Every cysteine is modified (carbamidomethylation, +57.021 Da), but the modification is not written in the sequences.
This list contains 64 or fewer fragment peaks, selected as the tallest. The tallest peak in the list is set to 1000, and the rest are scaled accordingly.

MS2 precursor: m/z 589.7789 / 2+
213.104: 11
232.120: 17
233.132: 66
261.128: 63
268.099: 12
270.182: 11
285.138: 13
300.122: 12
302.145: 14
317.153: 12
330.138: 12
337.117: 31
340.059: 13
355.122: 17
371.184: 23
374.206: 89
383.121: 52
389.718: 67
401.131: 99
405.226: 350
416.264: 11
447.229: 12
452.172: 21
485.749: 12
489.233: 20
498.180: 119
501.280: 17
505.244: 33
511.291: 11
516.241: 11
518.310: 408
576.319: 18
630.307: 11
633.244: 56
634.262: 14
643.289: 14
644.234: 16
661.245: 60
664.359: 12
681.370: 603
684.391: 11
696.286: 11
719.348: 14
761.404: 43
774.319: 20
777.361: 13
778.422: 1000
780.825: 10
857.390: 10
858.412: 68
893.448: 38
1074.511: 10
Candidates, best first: {"[-17.0265]-QSSDPYIMVR": 0.99}
Mods: cyclisation to pyroglutamate on the N-terminus | Calculated mass: 1177.5438 Da | Intensity explained: 83% | Backbone bonds with an ion: 5 of 9 | Protein match: Intermembrane phospholipid transport system lipoprotein MlaA (mlaA, P76506) | Position in protein: 205-214 | Measured neutral mass: 1177.543 Da | Residues whose order the peaks leave open: Q1-S3, M8-R10
Ion assignments: int(PYI) 374.206 | b4-18 383.121 | y6^2+ 389.718 | b4 401.131 | y3 405.226 | y7^2+ 447.229 | int(DPYI) 489.233 | b5 498.180 | y4-17 501.280 | int(PYIM) 505.244 | y4 518.310 | a6 633.244 | b6 661.245 | y5 681.370 | y6-17 761.404 | b7 774.319 | y6 778.422 | y7 893.448

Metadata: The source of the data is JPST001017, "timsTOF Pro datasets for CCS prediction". This sample is of Escherichia coli origin. Sample conditions: run type: fraction series; extract: tryptic digest, SCX StageTip fractionation; fraction: SCX fraction 2. The proteins had been digested by trypsin. Instrument: timsTOF Pro.